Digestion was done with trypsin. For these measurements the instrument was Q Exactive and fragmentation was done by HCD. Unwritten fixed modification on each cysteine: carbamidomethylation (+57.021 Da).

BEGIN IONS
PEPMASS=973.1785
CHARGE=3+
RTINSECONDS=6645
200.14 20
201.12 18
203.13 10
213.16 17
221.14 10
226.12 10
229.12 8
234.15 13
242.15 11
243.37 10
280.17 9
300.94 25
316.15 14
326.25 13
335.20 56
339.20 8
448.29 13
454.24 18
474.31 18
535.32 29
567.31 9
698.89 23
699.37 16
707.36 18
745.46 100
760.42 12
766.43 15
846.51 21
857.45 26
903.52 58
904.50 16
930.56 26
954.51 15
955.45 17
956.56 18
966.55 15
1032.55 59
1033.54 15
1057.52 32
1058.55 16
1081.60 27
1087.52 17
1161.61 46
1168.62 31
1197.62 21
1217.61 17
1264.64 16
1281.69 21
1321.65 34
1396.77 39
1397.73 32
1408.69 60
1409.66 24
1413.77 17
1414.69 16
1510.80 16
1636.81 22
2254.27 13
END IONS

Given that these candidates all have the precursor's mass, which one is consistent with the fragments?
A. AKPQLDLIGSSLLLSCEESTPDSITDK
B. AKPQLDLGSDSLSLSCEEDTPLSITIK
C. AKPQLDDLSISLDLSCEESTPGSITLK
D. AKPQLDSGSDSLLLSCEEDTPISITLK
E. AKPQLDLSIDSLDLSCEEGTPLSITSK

Which one? E, AKPQLDLSIDSLDLSCEEGTPLSITSK. How many b and y ions match? 2 for A, 2 for B, 9 for C, 1 for D and 16 for E.

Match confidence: almost certain
Fragment matches:
ion	m/z
b2	200.14
int(LS)	201.12
int(LD)	229.12
y2	234.15
int(QL)	242.15
b3-NH3	280.17
int(DLS)	316.15
y3	335.20
y4	448.29
int(PQLD)	454.24
y5	535.32
b13^2	698.89
y7	745.46
b7	766.43
y8	846.51
y9	903.52
b9	966.55
y10	1032.55
b10	1081.60
y11	1161.61
b11	1168.62
b12	1281.69
y12	1321.65
b13	1396.77
y13	1408.69
y26-H2O^2	1414.69
y15	1636.81